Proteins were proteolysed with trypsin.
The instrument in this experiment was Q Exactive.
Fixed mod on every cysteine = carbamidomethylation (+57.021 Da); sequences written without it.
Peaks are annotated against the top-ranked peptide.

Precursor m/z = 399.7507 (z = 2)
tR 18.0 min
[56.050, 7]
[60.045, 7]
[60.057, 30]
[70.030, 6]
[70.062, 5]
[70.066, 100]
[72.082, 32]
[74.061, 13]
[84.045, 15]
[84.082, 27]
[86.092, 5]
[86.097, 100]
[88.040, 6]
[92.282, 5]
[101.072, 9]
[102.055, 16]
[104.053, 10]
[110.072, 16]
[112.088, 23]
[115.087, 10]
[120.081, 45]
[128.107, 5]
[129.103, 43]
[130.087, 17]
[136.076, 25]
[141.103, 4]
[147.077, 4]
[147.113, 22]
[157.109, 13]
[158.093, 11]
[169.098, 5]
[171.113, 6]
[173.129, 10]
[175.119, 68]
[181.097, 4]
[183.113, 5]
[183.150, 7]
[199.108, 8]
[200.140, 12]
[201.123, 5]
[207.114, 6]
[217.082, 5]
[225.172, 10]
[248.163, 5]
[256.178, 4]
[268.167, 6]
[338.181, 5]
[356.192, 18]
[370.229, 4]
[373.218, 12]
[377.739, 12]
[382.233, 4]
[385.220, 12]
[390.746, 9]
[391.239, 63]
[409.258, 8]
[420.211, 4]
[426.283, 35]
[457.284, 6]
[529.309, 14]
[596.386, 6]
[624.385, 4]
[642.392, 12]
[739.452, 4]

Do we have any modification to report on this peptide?
None.

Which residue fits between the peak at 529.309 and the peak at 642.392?
The interval measures 113.083 and matches leucine or isoleucine (L/I), residue mass 113.084.

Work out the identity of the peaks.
{"175.119": "y1 +R", "373.218": "y3 +PT", "529.309": "y5 +GV", "642.392": "y6 +L", "426.283": "b4", "624.385": "b6 +PT", "157.109": "y1-H2O", "158.093": "y1-NH3", "356.192": "y3-NH3", "409.258": "b4-NH3", "596.386": "a6", "390.746": "prec-H2O²⁺", "391.239": "prec-NH3²⁺", "171.113": "LG internal", "181.097": "PT-H2O internal", "199.108": "PT internal", "70.066": "immonium P", "72.082": "immonium V", "74.061": "immonium T", "86.097": "immonium L/I", "112.088": "immonium R-NH3"}

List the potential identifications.
RLGVPTR, probability 0.95

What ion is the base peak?
The ion immonium P accounts for m/z 70.066: the immonium ion of proline.